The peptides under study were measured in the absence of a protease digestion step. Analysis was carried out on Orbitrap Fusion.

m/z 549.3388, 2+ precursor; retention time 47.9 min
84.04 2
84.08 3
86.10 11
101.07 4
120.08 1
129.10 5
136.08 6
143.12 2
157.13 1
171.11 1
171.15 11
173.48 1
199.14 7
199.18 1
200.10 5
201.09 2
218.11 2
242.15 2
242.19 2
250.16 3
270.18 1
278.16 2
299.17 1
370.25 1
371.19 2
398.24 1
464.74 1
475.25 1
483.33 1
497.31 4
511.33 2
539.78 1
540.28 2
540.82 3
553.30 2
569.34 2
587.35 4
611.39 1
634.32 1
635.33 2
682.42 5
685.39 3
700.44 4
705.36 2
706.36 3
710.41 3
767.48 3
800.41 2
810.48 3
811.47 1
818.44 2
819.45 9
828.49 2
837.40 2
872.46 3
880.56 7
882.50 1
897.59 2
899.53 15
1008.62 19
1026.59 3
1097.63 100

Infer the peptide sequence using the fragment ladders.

At charge 2+, a precursor m/z of 549.3388 gives a neutral mass of 1096.663 Da.

y series | from C-terminus | start H2O + H+ (19.018):
y2 218.11: +199.09 = maybe A + Q; order not shown
y? 587.35: +369.24 = a gap, not read here
y? 700.44: +113.09 = L/I
y? 828.49: +128.05 = Q
y? 899.53: +71.04 = A
Remaining mass between the last y ion and MH+: 198.14 = a gap consistent with V + V

b ions in order from the N-terminus, measured from a proton (1.007):
b2 199.14: +198.13 = a gap consistent with V + V
b3 270.18: +71.04 = A
b4 398.24: +128.06 = Q
b5 511.33: +113.09 = L/I
b7 767.48: +256.15 = maybe K + Q; order not shown
b8 880.56: +113.08 = L/I
b9 1008.62: +128.06 = Q
From the last b ion to the whole peptide (MH+ - H2O): 71.04 = A

Together the steps give [198.13 Da]AQL[256.15 Da]LQA, with each open stretch written as its mass. Leu and Ile weigh the same, so both are written L.

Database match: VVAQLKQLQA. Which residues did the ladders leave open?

The gap of 198.13 is VV, calculated 198.137.
The gap of 256.15 is KQ, calculated 256.154.
Peptide mass: 1096.660 Da (calculated).

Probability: 99%
Peak labels: imm. Q-NH3 = 84.04, imm. K-NH3 = 84.08, imm. L/I = 86.10, imm. Q = 101.07, a2 = 171.15, b2 = 199.14, y2-H2O = 200.10, y2-NH3 = 201.09, y2 = 218.11, a3 = 242.19, b3 = 270.18, int VAQ = 299.17, a4 = 370.25, b4 = 398.24, a5 = 483.33, b5 = 511.33, parent-NH3^2 = 540.82, y5 = 587.35, y6 = 700.44, b7 = 767.48, y7-NH3 = 811.47, y7 = 828.49, b8 = 880.56, y8-NH3 = 882.50, y8 = 899.53, b9 = 1008.62